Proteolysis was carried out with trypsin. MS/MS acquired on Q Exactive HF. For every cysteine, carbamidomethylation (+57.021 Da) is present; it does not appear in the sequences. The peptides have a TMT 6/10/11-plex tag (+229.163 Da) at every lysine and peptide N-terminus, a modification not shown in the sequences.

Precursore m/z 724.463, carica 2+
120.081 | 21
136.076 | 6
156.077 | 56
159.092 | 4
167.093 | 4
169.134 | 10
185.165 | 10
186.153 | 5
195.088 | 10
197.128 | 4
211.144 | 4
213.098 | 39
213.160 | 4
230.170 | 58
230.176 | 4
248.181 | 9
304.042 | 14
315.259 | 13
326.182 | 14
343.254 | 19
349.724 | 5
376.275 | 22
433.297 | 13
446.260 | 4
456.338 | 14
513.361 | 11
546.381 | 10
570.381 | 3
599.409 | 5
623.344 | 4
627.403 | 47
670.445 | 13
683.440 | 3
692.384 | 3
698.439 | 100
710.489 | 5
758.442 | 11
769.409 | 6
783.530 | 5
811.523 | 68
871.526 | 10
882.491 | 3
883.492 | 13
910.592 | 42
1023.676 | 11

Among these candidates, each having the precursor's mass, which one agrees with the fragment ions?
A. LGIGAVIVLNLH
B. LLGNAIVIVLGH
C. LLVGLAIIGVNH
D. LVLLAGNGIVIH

Selected: B, LLGNAIVIVLGH. Per candidate, the matched b and y ions number 4 for A, 11 for B, 3 for C and 3 for D.

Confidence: very strong
Fragment ions:
156.077 y1+
213.098 y2+
326.182 y3+
343.254 b1+
456.338 b2+
513.361 b3+
627.403 b4+
698.439 b5+
811.523 b6+
910.592 b7+
1023.676 b8+
195.088 y2-H2O+
315.259 a1+
599.409 a4+
670.445 a5+
783.530 a6+
185.165 internal IV-CO
213.160 internal IV
230.170 intact tag